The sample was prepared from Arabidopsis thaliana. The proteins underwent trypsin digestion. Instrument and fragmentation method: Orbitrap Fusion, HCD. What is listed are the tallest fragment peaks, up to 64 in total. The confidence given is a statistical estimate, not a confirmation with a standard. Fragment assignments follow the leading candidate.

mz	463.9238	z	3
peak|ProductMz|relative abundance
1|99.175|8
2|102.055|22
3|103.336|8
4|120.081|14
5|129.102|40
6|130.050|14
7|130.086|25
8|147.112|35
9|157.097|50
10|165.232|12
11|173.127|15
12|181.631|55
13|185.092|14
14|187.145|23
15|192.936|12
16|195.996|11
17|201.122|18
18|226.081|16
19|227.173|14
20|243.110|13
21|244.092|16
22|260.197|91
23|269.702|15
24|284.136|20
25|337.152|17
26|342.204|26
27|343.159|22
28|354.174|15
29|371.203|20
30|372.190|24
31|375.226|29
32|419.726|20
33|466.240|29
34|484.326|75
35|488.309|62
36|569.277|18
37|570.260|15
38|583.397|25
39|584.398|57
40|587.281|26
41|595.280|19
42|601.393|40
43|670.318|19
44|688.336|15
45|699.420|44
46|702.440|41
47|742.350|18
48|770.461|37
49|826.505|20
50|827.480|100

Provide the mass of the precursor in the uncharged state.
1388.750 Da, the result of (m/z minus 1.00728) times 3.

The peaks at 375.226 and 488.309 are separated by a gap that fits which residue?
Peak-to-peak difference 113.083; matches leucine or isoleucine (L/I), residue mass 113.084.

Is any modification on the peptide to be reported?
No.

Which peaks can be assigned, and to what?
- 147.112: y1
- 260.197: y2
- 375.226: y3
- 488.309: y4
- 601.393: y5
- 702.440: y6
- 371.203: b3
- 587.281: b5
- 688.336: b6
- 129.102: y1-H2O
- 130.086: y1-NH3
- 354.174: b3-NH3
- 569.277: b5-H2O
- 570.260: b5-NH3
- 670.318: b6-H2O
- 342.204: int. LLD
- 102.055: immonium E

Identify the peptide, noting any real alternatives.
KNQSETTLLDLK
Match probability: 0.99

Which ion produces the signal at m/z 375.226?
m/z 375.226 represents y3, namely the last 3 residues (DLK), charge 1+.

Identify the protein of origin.
DEAD-box ATP-dependent RNA helicase 35 (RH35, Q9LU46), residues 503 to 514; it is shared, with other genes numbering 4.

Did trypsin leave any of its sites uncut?
Number missed: 1, directly after K1.